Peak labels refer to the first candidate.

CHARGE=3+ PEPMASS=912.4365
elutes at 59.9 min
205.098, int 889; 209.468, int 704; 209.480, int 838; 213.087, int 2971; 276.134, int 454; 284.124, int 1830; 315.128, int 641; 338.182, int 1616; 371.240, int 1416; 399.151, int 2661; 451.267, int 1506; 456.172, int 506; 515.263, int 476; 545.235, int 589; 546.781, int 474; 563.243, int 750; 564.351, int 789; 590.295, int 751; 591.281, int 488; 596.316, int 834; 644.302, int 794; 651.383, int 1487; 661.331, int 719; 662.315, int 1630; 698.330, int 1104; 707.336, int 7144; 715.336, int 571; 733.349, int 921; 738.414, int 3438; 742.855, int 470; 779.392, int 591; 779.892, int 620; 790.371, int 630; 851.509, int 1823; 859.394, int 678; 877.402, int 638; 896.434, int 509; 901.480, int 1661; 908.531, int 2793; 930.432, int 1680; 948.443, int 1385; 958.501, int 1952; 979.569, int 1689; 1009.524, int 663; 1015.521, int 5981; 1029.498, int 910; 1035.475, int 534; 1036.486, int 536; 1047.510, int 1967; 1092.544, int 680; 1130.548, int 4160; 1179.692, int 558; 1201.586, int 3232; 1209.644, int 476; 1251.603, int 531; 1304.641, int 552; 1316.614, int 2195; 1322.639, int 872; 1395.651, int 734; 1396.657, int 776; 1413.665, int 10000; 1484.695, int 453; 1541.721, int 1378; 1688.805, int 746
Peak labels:
  338.182 y2
  451.267 y3
  564.351 y4
  651.383 y5
  738.414 y6
  901.480 y7
  958.501 y8
  1015.521 y9
  1130.548 y10
  1201.586 y11
  1316.614 y12
  1413.665 y13
  707.336 y13²⁺
  1484.695 y14
  742.855 y14²⁺
  1541.721 y15
  1688.805 y16
  315.128 b4
  563.243 b6
  662.315 b7
  733.349 b8
  790.371 b9
  877.402 b10
  948.443 b11
  1047.510 b12
  1251.603 b14
  1322.639 b15
  1395.651 y13-H2O
  698.330 y13-H2O²⁺
  545.235 b6-H2O
  644.302 b7-H2O
  715.336 b8-H2O
  859.394 b10-H2O
  930.432 b11-H2O
  1029.498 b12-H2O
  205.098 internal FG
  213.087 internal PD
  276.134 internal FGA
  284.124 internal APD
  399.151 internal PDAD
  456.172 internal PDADG
  1396.657 y13-H2O 13C
First choice: AGADTFVAGSAVFGAPDADGGYSSILYR (confidence 99%)
Modifications: none | Calculated monoisotopic mass: 2734.2875 Da | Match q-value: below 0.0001 | Organism: Cupriavidus necator | Neutral mass: 2734.288 Da

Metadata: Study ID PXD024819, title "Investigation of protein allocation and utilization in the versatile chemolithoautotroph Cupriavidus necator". Sample species: Cupriavidus necator H16. Experimental condition: strain: H16 (DSM 428); genome: GCA_000009285.2; material: whole cells; setting: chemostat steady state; medium: minimal medium, ammonium limitation (fructose carbon source); dilution rate: 0.20 per hour. The digesting enzyme was trypsin. Data were collected with HCD fragmentation on Q Exactive HF.